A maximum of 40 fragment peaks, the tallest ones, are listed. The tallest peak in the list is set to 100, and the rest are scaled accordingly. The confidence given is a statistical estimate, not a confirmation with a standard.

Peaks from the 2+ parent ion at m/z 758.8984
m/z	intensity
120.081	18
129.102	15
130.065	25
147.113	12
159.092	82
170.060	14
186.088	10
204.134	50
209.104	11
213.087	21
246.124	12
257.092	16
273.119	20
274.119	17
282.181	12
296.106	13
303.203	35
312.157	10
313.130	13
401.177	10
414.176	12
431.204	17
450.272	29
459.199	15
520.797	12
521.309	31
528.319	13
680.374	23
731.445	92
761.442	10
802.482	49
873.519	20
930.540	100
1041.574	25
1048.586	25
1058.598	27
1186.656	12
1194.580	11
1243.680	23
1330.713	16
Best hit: WSGGAQGAAPLAFVGK [0.99]
Mods: none
Calculated monoisotopic mass: 1515.7834 Da
Bond coverage: 13 of 15
Residues the ladder does not order: G4-A5, P10-L11
What each peak is:
120.081	18	imm F
129.102	15	y1-H2O
130.065	25	?
147.113	12	y1
159.092	82	imm W
170.060	14	?
186.088	10	QG internal
204.134	50	y2
209.104	11	?
213.087	21	?
246.124	12	a2
257.092	16	?
273.119	20	SGGA internal
274.119	17	b2
282.181	12	APL internal
296.106	13	?
303.203	35	y3
312.157	10	?
313.130	13	b3-H2O
401.177	10	?
414.176	12	?
431.204	17	a5
450.272	29	y4
459.199	15	b5
520.797	12	?
521.309	31	y5
528.319	13	PLAFV internal
680.374	23	?
731.445	92	y7
761.442	10	?
802.482	49	y8
873.519	20	y9
930.540	100	y10
1041.574	25	y11-NH3
1048.586	25	?
1058.598	27	y11
1186.656	12	y13
1194.580	11	?
1243.680	23	y14
1330.713	16	y15

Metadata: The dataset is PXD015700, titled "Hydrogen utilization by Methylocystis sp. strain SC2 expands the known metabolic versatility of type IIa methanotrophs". This sample is of Methylocystis hydrogenophila origin. Recorded for this sample: strain: SC2; material: cells. The peptides result from digestion with trypsin. Acquired on Q Exactive.